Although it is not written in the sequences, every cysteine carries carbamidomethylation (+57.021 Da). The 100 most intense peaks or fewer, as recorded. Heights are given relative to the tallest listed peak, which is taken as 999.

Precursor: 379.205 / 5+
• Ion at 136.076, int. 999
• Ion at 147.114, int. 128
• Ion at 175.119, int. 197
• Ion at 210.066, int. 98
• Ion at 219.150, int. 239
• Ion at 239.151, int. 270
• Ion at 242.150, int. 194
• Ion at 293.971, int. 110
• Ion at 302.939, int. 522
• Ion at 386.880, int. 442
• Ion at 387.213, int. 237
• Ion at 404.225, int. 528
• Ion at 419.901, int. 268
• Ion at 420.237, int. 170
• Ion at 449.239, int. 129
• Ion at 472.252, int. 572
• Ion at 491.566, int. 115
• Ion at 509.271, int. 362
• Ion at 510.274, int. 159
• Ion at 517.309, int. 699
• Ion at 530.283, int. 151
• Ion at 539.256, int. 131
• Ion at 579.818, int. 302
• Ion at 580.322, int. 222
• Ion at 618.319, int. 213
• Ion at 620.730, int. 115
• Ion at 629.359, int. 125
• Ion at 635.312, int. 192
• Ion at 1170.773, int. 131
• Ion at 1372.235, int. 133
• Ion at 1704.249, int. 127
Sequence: VRTDYVVRPSTGEEKR
ID confidence: probable
Modified residues: none
Formula: C80H134N26O27
Monoisotopic mass: 1890.9912 Da
Share of listed intensity explained: 53%
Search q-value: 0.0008
Residues the ladder does not order: V1-D4, R8-T11, G12-K15
Labelled peaks:
175.12: y1+
618.32: y5+
530.28: y9++
579.82: y10++
386.88: y10+++
629.36: y11++
419.90: y11+++
472.25: b4+
635.31: b5+
239.15: b2-NH3+
136.08: imm. Y
387.21: y10+++ isotope
420.24: y11+++ isotope
580.32: y10++ isotope

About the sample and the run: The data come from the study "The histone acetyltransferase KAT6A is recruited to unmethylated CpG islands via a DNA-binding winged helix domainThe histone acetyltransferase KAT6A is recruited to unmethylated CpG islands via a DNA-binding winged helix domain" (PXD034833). organism=Homo sapiens. Sample conditions: strain: HEK293; material: cells; extract: FLAG immunoprecipitation. The digestion used trypsin. Instrument and fragmentation method: Q Exactive HF, HCD.